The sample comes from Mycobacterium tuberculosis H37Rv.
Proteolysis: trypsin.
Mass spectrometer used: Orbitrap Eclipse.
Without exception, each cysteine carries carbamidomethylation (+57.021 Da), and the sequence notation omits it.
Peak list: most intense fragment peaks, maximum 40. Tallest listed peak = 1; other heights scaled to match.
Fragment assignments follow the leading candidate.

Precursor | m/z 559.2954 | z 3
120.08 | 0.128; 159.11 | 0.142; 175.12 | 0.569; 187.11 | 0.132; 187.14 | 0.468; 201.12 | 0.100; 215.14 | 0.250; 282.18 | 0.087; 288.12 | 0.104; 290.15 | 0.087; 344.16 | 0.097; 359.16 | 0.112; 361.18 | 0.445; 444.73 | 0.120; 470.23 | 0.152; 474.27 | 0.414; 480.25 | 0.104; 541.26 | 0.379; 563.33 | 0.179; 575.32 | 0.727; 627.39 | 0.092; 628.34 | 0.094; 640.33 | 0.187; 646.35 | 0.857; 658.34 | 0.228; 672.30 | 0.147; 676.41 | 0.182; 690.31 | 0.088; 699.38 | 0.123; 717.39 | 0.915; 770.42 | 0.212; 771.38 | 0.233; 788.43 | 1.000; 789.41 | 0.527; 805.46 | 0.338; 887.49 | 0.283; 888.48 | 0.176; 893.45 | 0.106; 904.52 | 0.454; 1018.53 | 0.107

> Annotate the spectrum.
y1 at 175.12 | y2 at 290.15 | y3 at 361.18 | y4 at 474.27 | y5 at 575.32 | y6 at 646.35 | y7 at 717.39 | y8 at 788.43 | y9 at 887.49 | y10 at 1018.53 | b2 at 187.11 | b7 at 658.34 | y3-NH3 at 344.16 | y6-H2O at 628.34 | y7-H2O at 699.38 | y8-H2O at 770.42 | b3-H2O at 282.18 | b7-H2O at 640.33 | b8-H2O at 771.38 | a2 at 159.11 | int(IT-CO) at 187.14 | int(SI) at 201.12 | int(IT) at 215.14 | int(TDA) at 288.12 | int(TDAA) at 359.16

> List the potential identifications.
VSITDAAMVAAATLADR 99%

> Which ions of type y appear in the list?
y1, y2, y3, y4, y5, y6, y7, y8, y9 and y10.

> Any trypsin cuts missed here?
There are none.

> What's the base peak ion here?
That's y8 at m/z 788.43, in other words the last 8 residues (AAATLADR), charge 1+.

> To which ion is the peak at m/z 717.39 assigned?
Identity of m/z 717.39: y7 - the last 7 residues (AATLADR), charge 1+.